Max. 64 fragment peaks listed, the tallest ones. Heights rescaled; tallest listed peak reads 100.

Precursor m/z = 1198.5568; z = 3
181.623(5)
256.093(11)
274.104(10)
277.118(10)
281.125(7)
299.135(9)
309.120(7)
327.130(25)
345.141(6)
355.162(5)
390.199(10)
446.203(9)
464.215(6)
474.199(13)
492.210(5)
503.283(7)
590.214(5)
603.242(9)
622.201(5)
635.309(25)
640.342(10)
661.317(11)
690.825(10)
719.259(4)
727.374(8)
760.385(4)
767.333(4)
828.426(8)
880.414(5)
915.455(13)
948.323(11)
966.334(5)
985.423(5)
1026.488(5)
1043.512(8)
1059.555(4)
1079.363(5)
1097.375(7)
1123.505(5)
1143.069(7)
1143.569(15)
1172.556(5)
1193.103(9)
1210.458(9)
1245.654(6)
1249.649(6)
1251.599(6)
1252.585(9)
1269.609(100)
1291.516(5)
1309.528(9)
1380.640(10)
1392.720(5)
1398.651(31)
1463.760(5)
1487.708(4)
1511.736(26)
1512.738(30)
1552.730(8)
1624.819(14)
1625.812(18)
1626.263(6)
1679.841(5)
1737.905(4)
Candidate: EGSAFEDDDMLVSTSASNLLLEPEQSTSHLNEK (99%)
Molecular formula: C150H237N39O61S | Precursor mass error: +3.4 ppm | Bonds covered: 20 of 32 | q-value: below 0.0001
Peaks accounted for: 256.093 b3-H2O+, 274.104 b3+, 277.118 internal-FE, 327.130 b4-H2O+, 345.141 b4+, 355.162 internal-PEQ, 390.199 y3+, 464.215 a5+, 474.199 b5-H2O+, 492.210 b5+, 503.283 y4+, 603.242 b6-H2O+, 635.309 y11++, 640.342 y5+, 690.825 y12-H2O++, 727.374 y6+, 828.426 y7+, 915.455 y8+, 948.323 b9-H2O+, 966.334 b9+, 1026.488 y9-NH3+, 1043.512 y9+, 1079.363 b10-H2O+, 1097.375 b10+, 1143.069 y21++, 1143.569 y21++ isotope, 1172.556 y10+, 1210.458 b11+, 1251.599 y11-H2O+, 1252.585 y11-NH3+, 1269.609 y11+, 1291.516 b12-H2O+, 1309.528 b12+, 1380.640 y12-H2O+, 1398.651 y12+, 1511.736 y13+, 1512.738 y13+ isotope, 1624.819 y14+, 1625.812 y14+ isotope, 1737.905 y15+

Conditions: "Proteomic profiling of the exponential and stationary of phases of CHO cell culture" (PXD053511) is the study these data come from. Sample organism: Cricetulus griseus. Conditions of this sample: strain: CHO-K1GS (non-antibody producing); material: cell pellet; medium: CD FortiCHO with 4 mM L-glutamine; treatment: cycloheximide before harvest; dose: 100 µg/ml for 5 min; time: 96 h (exponential phase). The digestion used trypsin. Instrument and fragmentation method: Orbitrap Eclipse, HCD.